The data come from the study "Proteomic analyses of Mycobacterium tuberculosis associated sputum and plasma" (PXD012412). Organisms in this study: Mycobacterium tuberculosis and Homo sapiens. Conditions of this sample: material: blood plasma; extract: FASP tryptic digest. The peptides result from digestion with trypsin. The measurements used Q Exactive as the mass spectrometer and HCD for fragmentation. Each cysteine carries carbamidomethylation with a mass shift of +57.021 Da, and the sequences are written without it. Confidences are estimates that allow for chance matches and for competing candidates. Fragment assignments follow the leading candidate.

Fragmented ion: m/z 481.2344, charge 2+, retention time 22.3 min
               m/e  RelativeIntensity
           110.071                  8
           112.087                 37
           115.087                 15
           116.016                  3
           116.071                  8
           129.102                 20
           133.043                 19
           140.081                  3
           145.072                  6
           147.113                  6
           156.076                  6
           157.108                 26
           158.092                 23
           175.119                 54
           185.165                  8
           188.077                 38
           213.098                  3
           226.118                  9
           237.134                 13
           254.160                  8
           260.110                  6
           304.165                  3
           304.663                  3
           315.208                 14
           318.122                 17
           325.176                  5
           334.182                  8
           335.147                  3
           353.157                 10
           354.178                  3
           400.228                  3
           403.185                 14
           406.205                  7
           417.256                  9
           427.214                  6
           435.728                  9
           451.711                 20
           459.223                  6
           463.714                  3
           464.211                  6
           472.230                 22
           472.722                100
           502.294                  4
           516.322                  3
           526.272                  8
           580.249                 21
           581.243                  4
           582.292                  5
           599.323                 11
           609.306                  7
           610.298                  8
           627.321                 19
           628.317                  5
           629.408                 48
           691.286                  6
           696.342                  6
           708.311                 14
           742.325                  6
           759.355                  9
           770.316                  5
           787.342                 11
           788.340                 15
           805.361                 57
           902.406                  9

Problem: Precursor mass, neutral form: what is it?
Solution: 960.454 Da = 2 × (m/z − 1.00728).

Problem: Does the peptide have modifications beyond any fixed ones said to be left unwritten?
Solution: No, none to report.

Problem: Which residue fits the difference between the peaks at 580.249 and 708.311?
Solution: Measured gap 128.062 versus residue mass 128.059: a match to glutamine (Q).

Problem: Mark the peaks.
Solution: 175.12 y1 +R, 335.15 y2 +C, 580.25 y5 +GST, 708.31 y6 +Q, 805.36 y7 +P, 403.19 y7(2+), 254.16 b2 +RP, 526.27 b5 +QGS, 627.32 b6 +T, 787.34 b7 +C, 157.11 y1-H2O, 158.09 y1-NH3, 318.12 y2-NH3, 691.29 y6-NH3, 788.34 y7-NH3, 237.13 b2-NH3, 609.31 b6-H2O, 610.30 b6-NH3, 770.32 b7-NH3, 599.32 a6, 759.36 a7, 472.23 p-H2O(2+), 472.72 p-NH3(2+), 226.12 internal PQ, 112.09 imm R-NH3, 133.04 imm C(cam)

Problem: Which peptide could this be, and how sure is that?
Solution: {"RPQGSTCR": "99%"}

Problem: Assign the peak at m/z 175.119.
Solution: Identity of m/z 175.119: y1 - the last residue (R), charge 1+.

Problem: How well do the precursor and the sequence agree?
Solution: Theoretical m/z = 481.2353, thus error = -1.8 ppm.